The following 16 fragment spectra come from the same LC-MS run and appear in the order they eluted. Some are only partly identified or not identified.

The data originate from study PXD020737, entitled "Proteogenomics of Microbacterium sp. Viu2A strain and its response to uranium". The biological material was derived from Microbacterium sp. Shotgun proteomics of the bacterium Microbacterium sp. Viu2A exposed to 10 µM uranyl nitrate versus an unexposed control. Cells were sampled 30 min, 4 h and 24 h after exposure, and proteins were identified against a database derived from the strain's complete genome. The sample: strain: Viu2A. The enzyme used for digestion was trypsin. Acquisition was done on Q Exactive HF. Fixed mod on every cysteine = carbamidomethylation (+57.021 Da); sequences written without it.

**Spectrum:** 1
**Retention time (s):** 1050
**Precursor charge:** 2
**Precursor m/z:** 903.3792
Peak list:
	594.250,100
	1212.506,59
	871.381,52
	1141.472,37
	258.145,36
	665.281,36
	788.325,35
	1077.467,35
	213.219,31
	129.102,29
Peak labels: [(129.102, "y1-H2O"), (258.145, "y2-NH3"), (594.250, "b5"), (665.281, "b6"), (788.325, "y14++"), (871.381, "precursor-CH4SO++"), (1077.467, "y10-CH4SO"), (1141.472, "y10"), (1212.506, "y11")]
Shortlist:
1. (+42.01)-STPEHASDEEM(+15.99)TSAQK [uncertain]
Neutral mass: 1804.744 Da

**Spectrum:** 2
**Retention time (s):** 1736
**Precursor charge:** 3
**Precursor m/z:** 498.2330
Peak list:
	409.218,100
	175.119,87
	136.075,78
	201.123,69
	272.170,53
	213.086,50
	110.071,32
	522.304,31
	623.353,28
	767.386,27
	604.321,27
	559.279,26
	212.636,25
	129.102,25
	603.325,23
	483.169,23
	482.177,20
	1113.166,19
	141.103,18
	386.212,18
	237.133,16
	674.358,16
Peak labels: [(110.071, "Imm-H"), (136.075, "Imm-Y"), (175.119, "y1"), (213.086, "internal PD"), (409.218, "y3"), (482.177, "b4-H2O"), (483.169, "b4-NH3"), (522.304, "y4"), (623.353, "y5")]
Shortlist:
1. QHSM(+15.99)PDASTIYAR [probable]
Theoretical neutral mass: 1491.6776 Da
Precursor mass error: -0.3 ppm
Neutral mass: 1491.677 Da

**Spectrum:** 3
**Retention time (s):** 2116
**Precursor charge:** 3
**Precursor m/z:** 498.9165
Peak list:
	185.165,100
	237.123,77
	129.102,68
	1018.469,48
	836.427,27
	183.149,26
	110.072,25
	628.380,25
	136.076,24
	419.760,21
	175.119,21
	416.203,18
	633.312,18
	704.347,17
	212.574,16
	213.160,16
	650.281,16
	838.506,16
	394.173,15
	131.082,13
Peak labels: [(110.072, "Imm-H"), (136.076, "Imm-Y"), (175.119, "y1"), (185.165, "a2"), (213.160, "b2"), (633.312, "y5"), (704.347, "y6"), (1018.469, "y10")]
Shortlist:
1. LVTYGAGEAGYHTR [probable]
Theoretical neutral mass: 1493.7263 Da
Precursor mass error: +0.9 ppm
Neutral mass: 1493.728 Da

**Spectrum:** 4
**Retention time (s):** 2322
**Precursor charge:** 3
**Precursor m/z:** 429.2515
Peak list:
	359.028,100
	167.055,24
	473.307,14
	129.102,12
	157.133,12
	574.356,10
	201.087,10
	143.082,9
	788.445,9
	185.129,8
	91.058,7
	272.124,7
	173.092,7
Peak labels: [(129.102, "y1-H2O"), (157.133, "a2"), (185.129, "b2"), (272.124, "internal AAE"), (473.307, "y4"), (574.356, "y5"), (788.445, "y7")]
Shortlist:
1. LAAELDVTPTKK [probable]
Theoretical neutral mass: 1284.7289 Da
Precursor mass error: +2.9 ppm
Neutral mass: 1284.733 Da

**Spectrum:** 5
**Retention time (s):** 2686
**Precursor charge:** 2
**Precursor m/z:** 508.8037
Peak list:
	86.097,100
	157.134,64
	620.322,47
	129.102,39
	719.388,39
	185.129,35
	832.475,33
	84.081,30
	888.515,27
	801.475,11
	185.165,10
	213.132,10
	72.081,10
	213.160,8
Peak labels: [(72.081, "Imm-V"), (84.081, "Imm-K-NH3"), (86.097, "Imm-L/I"), (129.102, "y1-H2O"), (157.134, "a2"), (185.129, "b2"), (185.165, "internal IV-CO"), (213.160, "internal IV"), (620.322, "y6"), (719.388, "y7"), (832.475, "y8")]
Shortlist:
1. ALIVSEGTVK [probable]
Theoretical neutral mass: 1015.5914 Da
Precursor mass error: +1.5 ppm
Neutral mass: 1015.593 Da

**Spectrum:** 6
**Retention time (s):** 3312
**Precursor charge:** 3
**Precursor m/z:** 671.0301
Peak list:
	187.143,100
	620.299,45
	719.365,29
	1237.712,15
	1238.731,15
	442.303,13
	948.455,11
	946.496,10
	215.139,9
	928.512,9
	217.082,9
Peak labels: [(187.143, "a2"), (215.139, "b2"), (217.082, "internal TD"), (442.303, "y4"), (928.512, "y9"), (946.496, "y19-H2O++"), (1237.712, "y12")]
Shortlist:
1. TITDASGQPVLDDAGKPVVK [uncertain]
Neutral mass: 2010.068 Da

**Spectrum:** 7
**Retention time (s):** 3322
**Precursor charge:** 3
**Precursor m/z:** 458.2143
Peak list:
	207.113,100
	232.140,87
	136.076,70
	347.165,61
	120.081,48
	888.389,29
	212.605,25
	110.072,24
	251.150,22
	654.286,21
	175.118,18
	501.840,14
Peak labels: [(110.072, "Imm-H"), (120.081, "Imm-F"), (136.076, "Imm-Y"), (175.118, "y1"), (207.113, "a2"), (232.140, "y2"), (251.150, "internal LH"), (347.165, "y3"), (654.286, "y6"), (888.389, "y8")]
Shortlist:
1. SFLHYAGSYDGR [probable]
Theoretical neutral mass: 1371.6208 Da
Precursor mass error: +0.2 ppm
Neutral mass: 1371.621 Da

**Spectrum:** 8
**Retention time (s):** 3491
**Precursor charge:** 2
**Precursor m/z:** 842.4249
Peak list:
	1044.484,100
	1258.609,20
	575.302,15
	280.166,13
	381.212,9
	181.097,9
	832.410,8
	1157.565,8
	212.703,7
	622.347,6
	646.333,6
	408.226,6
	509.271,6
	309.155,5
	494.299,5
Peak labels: [(309.155, "b4-H2O"), (408.226, "b5-H2O"), (509.271, "b6-H2O"), (575.302, "y5"), (622.347, "b7-H2O"), (646.333, "y6"), (832.410, "y8"), (1044.484, "y10"), (1157.565, "y11"), (1258.609, "y12")]
Shortlist:
1. GAPTVTIPDGEAPTETK [probable]
Theoretical neutral mass: 1682.8363 Da
Precursor mass error: -0.6 ppm
Neutral mass: 1682.835 Da

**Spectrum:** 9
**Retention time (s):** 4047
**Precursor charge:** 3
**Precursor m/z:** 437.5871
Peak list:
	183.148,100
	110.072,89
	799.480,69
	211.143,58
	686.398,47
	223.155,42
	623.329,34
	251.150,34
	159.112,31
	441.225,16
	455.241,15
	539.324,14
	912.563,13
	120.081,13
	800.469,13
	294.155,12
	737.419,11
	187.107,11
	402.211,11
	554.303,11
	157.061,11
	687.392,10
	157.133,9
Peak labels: [(110.072, "Imm-H"), (120.081, "Imm-F"), (159.112, "a2"), (183.148, "internal PI-CO"), (187.107, "b2"), (211.143, "internal PI"), (294.155, "internal GHV"), (441.225, "internal FGHV"), (455.241, "internal IFGH"), (539.324, "y5"), (686.398, "y6"), (799.480, "y7"), (912.563, "y8")]
Shortlist:
1. VSDPIIFGHVVK [probable]
Theoretical neutral mass: 1309.7394 Da
Precursor mass error: +0.0 ppm
Neutral mass: 1309.739 Da

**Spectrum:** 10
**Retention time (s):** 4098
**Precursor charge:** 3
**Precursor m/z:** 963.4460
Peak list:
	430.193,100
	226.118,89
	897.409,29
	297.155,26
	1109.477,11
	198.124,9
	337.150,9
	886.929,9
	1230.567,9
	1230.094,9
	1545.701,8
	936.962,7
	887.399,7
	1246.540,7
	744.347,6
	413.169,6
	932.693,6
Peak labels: [(198.124, "internal PQ-CO"), (226.118, "internal PQ"), (297.155, "b3"), (413.169, "y4-NH3"), (430.193, "y4"), (886.929, "b17++"), (897.409, "b8"), (1109.477, "b10"), (1246.540, "b11"), (1545.701, "b14")]
Shortlist:
1. APQRDEAEPDHEAVGIGVIDTEEPQAD [probable]
Theoretical neutral mass: 2887.3108 Da
Precursor mass error: +1.9 ppm
Neutral mass: 2887.316 Da

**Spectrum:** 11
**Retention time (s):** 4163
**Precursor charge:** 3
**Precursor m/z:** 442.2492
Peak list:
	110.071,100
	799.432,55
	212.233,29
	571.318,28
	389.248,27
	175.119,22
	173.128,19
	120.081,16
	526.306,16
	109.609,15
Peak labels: [(110.071, "Imm-H"), (173.128, "a2"), (175.119, "y1"), (389.248, "y3"), (526.306, "y4"), (571.318, "b5"), (799.432, "b7")]
Shortlist:
1. SLRDVLDHTIR [probable]
Theoretical neutral mass: 1323.7259 Da
Precursor mass error: -0.1 ppm
Neutral mass: 1323.726 Da

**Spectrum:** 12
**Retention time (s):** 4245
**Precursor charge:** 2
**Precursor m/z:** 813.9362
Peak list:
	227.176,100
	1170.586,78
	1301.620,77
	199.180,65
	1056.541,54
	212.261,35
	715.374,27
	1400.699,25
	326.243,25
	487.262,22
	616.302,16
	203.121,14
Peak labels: [(199.180, "a2"), (227.176, "b2"), (326.243, "b3"), (487.262, "y5"), (616.302, "y6"), (715.374, "y7"), (1056.541, "y11"), (1170.586, "y12"), (1301.620, "y13"), (1400.699, "y14")]
Shortlist:
1. IIVMNGGNIVEAGPSR [probable]
Theoretical neutral mass: 1625.8559 Da
Precursor mass error: +1.2 ppm
Neutral mass: 1625.858 Da

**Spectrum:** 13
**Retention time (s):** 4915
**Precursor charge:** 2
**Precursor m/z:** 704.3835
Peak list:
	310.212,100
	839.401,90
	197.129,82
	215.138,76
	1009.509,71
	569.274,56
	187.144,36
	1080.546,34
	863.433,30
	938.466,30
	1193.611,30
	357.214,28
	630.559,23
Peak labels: [(187.144, "a2"), (197.129, "b2-H2O"), (215.138, "b2"), (310.212, "b3-H2O"), (357.214, "internal TLAA"), (569.274, "y6"), (839.401, "y9"), (938.466, "y10"), (1009.509, "y11"), (1080.546, "y12"), (1193.611, "y13")]
Shortlist:
1. ITLAAVAQAHGLDAG [probable]
Theoretical neutral mass: 1406.7518 Da
Precursor mass error: +0.5 ppm
Neutral mass: 1406.752 Da

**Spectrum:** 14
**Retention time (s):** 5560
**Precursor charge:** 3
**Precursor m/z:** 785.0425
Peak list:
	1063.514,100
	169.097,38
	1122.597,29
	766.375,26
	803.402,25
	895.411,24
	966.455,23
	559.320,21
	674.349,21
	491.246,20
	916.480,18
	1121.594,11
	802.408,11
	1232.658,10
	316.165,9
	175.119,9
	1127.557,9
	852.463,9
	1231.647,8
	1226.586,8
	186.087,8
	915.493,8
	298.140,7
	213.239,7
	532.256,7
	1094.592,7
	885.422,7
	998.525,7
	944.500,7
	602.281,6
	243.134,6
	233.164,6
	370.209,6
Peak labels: [(169.097, "internal PA"), (186.087, "b2"), (243.134, "internal LE"), (298.140, "internal PAE"), (491.246, "y5"), (532.256, "y10++"), (602.281, "y6-NH3"), (766.375, "y7"), (885.422, "b10"), (895.411, "y8"), (966.455, "y9"), (998.525, "b11"), (1063.514, "y10"), (1127.557, "b12"), (1226.586, "y11")]
Shortlist:
1. GQGCIIGAGALEYPAEFQGASEK [probable]
Theoretical neutral mass: 2352.1056 Da
Precursor mass error: +0.0 ppm
Neutral mass: 2352.106 Da
Probable co-eluting peptide: GLLDARPEPTAPAFIENGVEVR (3+, m/z 784.41): y1 175.119, y5 559.320, y7 802.408, b8 852.463, y8 915.493, b11 1121.594

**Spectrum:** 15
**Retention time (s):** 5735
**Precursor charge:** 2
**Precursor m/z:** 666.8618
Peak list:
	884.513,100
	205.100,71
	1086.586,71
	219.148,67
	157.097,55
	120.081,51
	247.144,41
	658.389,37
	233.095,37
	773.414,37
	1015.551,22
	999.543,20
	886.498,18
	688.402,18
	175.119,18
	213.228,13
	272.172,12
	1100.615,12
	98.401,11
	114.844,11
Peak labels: [(120.081, "Imm-F"), (175.119, "y1"), (219.148, "a2"), (247.144, "b2"), (658.389, "y6"), (773.414, "y7"), (886.498, "y8"), (1015.551, "y9"), (1086.586, "y10")]
Shortlist:
1. VFAEIDALVAER [secure]
Theoretical neutral mass: 1331.7085 Da
Precursor mass error: +0.4 ppm
Neutral mass: 1331.709 Da

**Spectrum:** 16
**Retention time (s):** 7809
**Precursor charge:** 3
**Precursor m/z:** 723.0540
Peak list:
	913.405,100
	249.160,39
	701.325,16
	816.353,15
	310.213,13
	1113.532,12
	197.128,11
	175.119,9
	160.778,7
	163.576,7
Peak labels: [(175.119, "y1"), (197.128, "internal PV"), (249.160, "a2"), (310.213, "internal LPV"), (701.325, "y5"), (816.353, "y6"), (913.405, "y7")]
Shortlist:
1. YLPVLVQAGLSLPDESYFR [probable]
Theoretical neutral mass: 2166.1361 Da
Precursor mass error: +1.9 ppm
Neutral mass: 2166.140 Da